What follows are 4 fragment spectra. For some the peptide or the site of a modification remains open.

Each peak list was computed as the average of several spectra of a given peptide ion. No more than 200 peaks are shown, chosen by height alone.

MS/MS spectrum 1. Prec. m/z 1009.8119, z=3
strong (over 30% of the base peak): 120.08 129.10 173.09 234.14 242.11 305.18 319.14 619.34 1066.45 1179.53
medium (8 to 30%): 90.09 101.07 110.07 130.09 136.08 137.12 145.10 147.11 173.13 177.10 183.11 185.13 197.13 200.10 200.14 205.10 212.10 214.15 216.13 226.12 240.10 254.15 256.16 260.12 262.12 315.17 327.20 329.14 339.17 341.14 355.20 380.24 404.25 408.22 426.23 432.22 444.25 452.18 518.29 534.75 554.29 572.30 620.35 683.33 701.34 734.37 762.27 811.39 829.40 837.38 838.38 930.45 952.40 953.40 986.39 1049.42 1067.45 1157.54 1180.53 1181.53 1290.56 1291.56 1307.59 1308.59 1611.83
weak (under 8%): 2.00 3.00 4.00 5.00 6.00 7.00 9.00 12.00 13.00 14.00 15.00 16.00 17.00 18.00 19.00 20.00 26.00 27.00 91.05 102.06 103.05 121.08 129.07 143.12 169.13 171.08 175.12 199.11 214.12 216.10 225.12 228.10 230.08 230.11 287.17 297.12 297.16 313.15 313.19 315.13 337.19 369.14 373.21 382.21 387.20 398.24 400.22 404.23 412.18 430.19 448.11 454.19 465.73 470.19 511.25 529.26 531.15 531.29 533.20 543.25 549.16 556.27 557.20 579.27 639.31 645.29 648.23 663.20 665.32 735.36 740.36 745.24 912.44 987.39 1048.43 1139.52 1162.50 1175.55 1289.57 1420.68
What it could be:
1. TASLAQEGATSSAVGFNIQLNDCDTTVADK	strong, 90%
Theoretical neutral mass: 3026.4139 Da; Order not shown by the fragments: T1-A2, G8-A9, S11-A13, V14-D29
Explained peaks: 120.08 (immonium F) | 242.11 (b3-H2O) | 129.10 (y1-H2O) | 173.09 (b2) | 319.14 (internal GFN) | 355.20 (b4-H2O) | 260.12 (b3) | 147.11 (y1) | 426.23 (b5-H2O) | 101.07 (immonium Q) | 145.10 (a2) | 432.22 (internal GFNI) | 130.09 (y1-NH3) | 444.25 (b5) | 811.39 (b9-H2O) | 829.40 (b9) | 701.34 (b7) | 315.17 (y3-H2O) | 554.29 (b6-H2O) | 329.14 (internal AQE) | 1157.54 (b13-H2O) | 930.45 (b10) | 572.30 (b6) | 683.33 (b7-H2O) | 212.10 (internal GAT-H2O) | 315.13 (internal QEG) | 373.21 (b4) | 448.11 (internal NDCD) | 313.19 (internal LAQ) | 297.12 (internal QEG-H2O) | 740.36 (b8-H2O) | 1175.55 (b13) | 912.44 (b10-H2O) | 230.11 (internal GAT) | 400.22 (internal SLAQ) | 121.08 (immonium F isotope) | 102.06 (immonium E)

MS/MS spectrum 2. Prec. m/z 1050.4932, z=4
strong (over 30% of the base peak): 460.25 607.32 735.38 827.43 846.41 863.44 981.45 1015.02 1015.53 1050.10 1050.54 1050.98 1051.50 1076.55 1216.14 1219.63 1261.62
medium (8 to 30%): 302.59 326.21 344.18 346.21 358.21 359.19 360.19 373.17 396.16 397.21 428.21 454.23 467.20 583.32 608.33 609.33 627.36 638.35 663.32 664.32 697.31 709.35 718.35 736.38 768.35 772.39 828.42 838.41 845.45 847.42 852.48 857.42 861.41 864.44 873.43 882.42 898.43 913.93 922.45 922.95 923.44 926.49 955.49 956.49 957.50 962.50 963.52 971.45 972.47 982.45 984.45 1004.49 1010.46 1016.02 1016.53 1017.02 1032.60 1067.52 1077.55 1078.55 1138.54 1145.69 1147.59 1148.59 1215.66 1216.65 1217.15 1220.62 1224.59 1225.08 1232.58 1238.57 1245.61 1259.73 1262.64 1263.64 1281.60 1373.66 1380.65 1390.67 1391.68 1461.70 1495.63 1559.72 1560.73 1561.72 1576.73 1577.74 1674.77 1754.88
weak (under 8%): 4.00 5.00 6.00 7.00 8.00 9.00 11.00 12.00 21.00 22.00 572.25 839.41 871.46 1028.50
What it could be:
1. TMYATLEEAIDAAREEFLADN(+0.98)PGIDAENANVQQFNAQK	strong, 95%
Theoretical neutral mass: 4197.9437 Da; Order not shown by the fragments: T1-Y3, T5-A9, I10-D11, R14-F17, L18-N21, P22-I24, A36-K38
Explained peaks: 863.44 (y7) | 1076.55 (y9) | 735.38 (y6) | 1261.62 (y11) | 607.32 (y5) | 460.25 (y4) | 846.41 (y7-NH3) | 962.50 (y8) | 1262.64 (y11 isotope) | 982.45 (a9) | 1576.73 (y14) | 922.45 (y17 2+) | 1077.55 (y9 isotope) | 396.16 (b3) | 1147.59 (y10) | 864.44 (y7 isotope) | 1390.67 (y12) | 1577.74 (y14 isotope) | 922.95 (y17 2+ isotope) | 346.21 (y3) | 1391.68 (y12 isotope) | 344.18 (internal TLE) | 1148.59 (y10 isotope) | 1461.70 (y13) | 663.32 (b6-H2O) | 736.38 (y6 isotope) | 1559.72 (y14-NH3) | 467.20 (b4) | 1560.73 (y14-NH3 isotope) | 1263.64 (y11 2nd isotope) | 454.23 (internal PGIDA) | 847.42 (y7-NH3 isotope) | 1238.57 (b11) | 1561.72 (y14-NH3 2nd isotope) | 1373.66 (y12-NH3) | 1380.65 (b13) | 718.35 (y6-NH3) | 1010.46 (b9) | 608.33 (y5 isotope) | 1078.55 (y9 2nd isotope) | 913.93 (y17-NH3 2+) | 664.32 (b6-H2O isotope) | 923.44 (y17 2+ 2nd isotope) | 971.45 (b17 2+)

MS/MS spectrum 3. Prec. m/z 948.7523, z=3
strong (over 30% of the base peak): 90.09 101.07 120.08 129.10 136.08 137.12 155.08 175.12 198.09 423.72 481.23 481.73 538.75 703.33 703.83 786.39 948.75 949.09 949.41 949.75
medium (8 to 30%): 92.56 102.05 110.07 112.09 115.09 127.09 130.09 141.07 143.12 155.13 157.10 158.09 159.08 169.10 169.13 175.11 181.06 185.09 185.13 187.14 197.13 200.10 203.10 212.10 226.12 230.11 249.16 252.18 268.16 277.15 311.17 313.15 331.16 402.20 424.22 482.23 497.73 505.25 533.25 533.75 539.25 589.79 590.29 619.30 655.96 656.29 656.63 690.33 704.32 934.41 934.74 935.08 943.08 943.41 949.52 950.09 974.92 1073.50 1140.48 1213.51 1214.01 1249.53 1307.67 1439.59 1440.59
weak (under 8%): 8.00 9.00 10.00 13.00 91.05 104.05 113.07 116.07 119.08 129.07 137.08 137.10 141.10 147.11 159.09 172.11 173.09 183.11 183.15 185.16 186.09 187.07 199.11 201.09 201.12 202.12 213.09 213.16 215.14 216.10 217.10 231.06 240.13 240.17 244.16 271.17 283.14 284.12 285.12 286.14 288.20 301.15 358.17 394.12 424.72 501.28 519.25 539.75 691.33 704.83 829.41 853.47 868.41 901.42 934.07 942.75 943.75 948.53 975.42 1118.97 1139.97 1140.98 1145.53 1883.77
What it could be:
1. TTQAFSQDCRWDTLDDDRANGC(+57.02)IR	very strong, 99%
Theoretical neutral mass: 2843.2351 Da; Order not shown by the fragments: F5-D12, T13-D15, G21-C22
Explained peaks: 481.23 (y8 2+) | 949.09 (precursor 3+ isotope) | 948.75 (precursor 3+) | 423.72 (y7 2+) | 949.41 (precursor 3+ 2nd isotope) | 949.75 (precursor 3+ 3rd isotope) | 175.12 (y1) | 101.07 (immonium Q) | 481.73 (y8 2+ isotope) | 538.75 (y9 2+) | 120.08 (immonium F) | 703.33 (y12 2+) | 703.83 (y12 2+ isotope) | 424.22 (y7 2+ isotope) | 539.25 (y9 2+ isotope) | 690.33 (y6) | 482.23 (y8 2+ 2nd isotope) | 185.09 (b2-H2O) | 313.15 (b3-H2O) | 175.11 (a2) | 1439.59 (b12) | 1140.48 (y19-NH3 2+ isotope) | 112.09 (immonium R-NH3) | 402.20 (b4) | 943.41 (precursor-H2O 3+ 2nd isotope) | 619.30 (y5) | 1214.01 (y20-NH3 2+ isotope) | 943.08 (precursor-H2O 3+ isotope) | 1440.59 (b12 isotope) | 974.92 (y16-NH3 2+) | 704.32 (y12 2+ 2nd isotope) | 158.09 (y1-NH3) | 505.25 (y4) | 1213.51 (y20-NH3 2+) | 203.10 (b2) | 331.16 (b3) | 1140.98 (y19-NH3 2+ 2nd isotope) | 943.75 (precursor-H2O 3+ 3rd isotope) | 1139.97 (y19-NH3 2+) | 829.41 (y7-NH3) | 942.75 (precursor-H2O 3+) | 424.72 (y7 2+ 2nd isotope) | 704.83 (y12 2+ 3rd isotope) | 975.42 (y16-NH3 2+ isotope) | 301.15 (internal TQA) | 539.75 (y9 2+ 2nd isotope) | 691.33 (y6 isotope) | 288.20 (y2) | 1883.77 (b16) | 159.09 (immonium W) | 283.14 (internal TQA-H2O) | 271.17 (y2-NH3)

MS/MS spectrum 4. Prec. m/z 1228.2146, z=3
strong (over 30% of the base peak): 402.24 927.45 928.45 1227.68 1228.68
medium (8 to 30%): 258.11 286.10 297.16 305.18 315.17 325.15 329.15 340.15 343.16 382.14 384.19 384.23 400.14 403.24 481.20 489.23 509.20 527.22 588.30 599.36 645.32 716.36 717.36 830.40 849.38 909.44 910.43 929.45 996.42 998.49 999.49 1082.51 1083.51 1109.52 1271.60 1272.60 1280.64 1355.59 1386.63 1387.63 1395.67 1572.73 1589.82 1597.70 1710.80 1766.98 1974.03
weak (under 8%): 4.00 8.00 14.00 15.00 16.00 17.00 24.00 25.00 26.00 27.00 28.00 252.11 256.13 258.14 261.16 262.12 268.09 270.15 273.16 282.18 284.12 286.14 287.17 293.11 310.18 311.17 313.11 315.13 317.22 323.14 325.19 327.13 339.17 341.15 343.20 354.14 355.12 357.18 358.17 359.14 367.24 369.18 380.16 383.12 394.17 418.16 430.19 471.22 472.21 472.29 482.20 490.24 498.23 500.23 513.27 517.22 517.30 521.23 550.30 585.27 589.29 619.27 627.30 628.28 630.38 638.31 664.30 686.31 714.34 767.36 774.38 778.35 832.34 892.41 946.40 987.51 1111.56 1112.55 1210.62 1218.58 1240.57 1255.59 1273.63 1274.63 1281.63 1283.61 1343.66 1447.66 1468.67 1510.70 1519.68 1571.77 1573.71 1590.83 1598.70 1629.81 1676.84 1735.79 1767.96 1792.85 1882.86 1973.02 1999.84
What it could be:
1. SSEGGVFNN(+0.98)AAQVWNHTFYWN(+0.98)C(+57.02)LAPNAGGEPTGK	weak, 40%
2. SSEGGVFN(+0.98)NAAQVWNHTFYWN(+0.98)C(+57.02)LAPNAGGEPTGK	very weak, 30%
3. SSEGGVFNNAAQVWN(+0.98)HTFYWN(+0.98)C(+57.02)LAPNAGGEPTGK	very weak, 25%
Same sequence; the site is what is uncertain.
Explained peaks for the leading candidate: 402.24 (y4) | 927.45 (y10) | 928.45 (y10 isotope) | 998.49 (y11) | 645.32 (y7) | 716.36 (y8) | 1386.63 (y14) | 489.23 (a6) | 1271.60 (y13) | 999.49 (y11 isotope) | 1272.60 (y13 isotope) | 588.30 (y6) | 305.18 (y3) | 1387.63 (y14 isotope) | 403.24 (y4 isotope) | 384.23 (y4-H2O) | 929.45 (y10 2nd isotope) | 400.14 (b5-H2O) | 1109.52 (y20-NH3 2+) | 1572.73 (y15) | 909.44 (y10-H2O) | 830.40 (y9) | 286.10 (b3-H2O) | 910.43 (y10-NH3) | 343.16 (internal EGGV) | 258.11 (internal N(+0.98)AA) | 717.36 (y8 isotope) | 1395.67 (y25 2+) | 286.14 (y6-NH3 2+) | 1112.55 (y12 isotope) | 341.15 (internal GGEP) | 517.22 (b6) | 1573.71 (y15 isotope) | 1111.56 (y12) | 256.13 (internal PTG) | 315.13 (internal AGGE) | 418.16 (b5) | 500.23 (internal NHTF) | 513.27 (y5-H2O) | 664.30 (b7) | 262.12 (internal FN) | 490.24 (a6 isotope) | 1882.86 (y17) | 1735.79 (y16) | 627.30 (y7-H2O) | 282.18 (internal LAP) | 284.12 (internal GEP) | 628.28 (y7-NH3) | 892.41 (b17-NH3 2+) | 1519.68 (b27 2+) | 252.11 (internal NH) | 287.17 (y3-H2O) | 946.40 (b10-H2O) | 778.35 (b8)

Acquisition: Derived from Escherichia coli. The method of fragmentation was HCD.